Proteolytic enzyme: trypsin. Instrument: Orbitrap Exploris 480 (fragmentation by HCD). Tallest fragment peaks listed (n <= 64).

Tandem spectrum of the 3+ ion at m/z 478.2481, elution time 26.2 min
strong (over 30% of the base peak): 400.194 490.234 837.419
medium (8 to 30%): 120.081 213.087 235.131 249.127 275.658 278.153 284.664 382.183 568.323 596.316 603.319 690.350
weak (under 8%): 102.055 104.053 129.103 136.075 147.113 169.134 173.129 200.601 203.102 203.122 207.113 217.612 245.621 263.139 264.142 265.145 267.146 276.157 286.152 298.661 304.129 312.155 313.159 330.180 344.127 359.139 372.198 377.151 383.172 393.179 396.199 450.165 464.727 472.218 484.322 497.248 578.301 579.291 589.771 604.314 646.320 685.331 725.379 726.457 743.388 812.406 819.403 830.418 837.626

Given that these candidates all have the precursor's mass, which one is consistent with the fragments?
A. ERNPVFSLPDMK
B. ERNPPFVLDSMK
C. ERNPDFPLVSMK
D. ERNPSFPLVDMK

The answer is A, ERNPVFSLPDMK. How many b and y ions does each candidate match? 19 for A, 8 for B, 8 for C and 9 for D.

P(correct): 0.99
Peak assignments: 102.055 [a1], 104.053 [immonium M], 120.081 [immonium F], 129.103 [y1-18], 147.113 [y1], 200.601 [b3^2], 213.087 [int PD], 245.621 [y4^2], 249.127 [b4^2], 278.153 [y2], 286.152 [b2], 298.661 [b5^2], 344.127 [int PDM], 372.198 [b6^2], 382.183 [b3-18], 383.172 [b3-17], 393.179 [y3], 400.194 [b3], 472.218 [y4-18], 490.234 [y4], 497.248 [b4], 568.323 [a5], 578.301 [b10^2], 579.291 [b5-17], 596.316 [b5], 603.319 [y5], 690.350 [y6], 725.379 [b6-18], 743.388 [b6], 812.406 [b7-18], 819.403 [y7-18], 830.418 [b7], 837.419 [y7]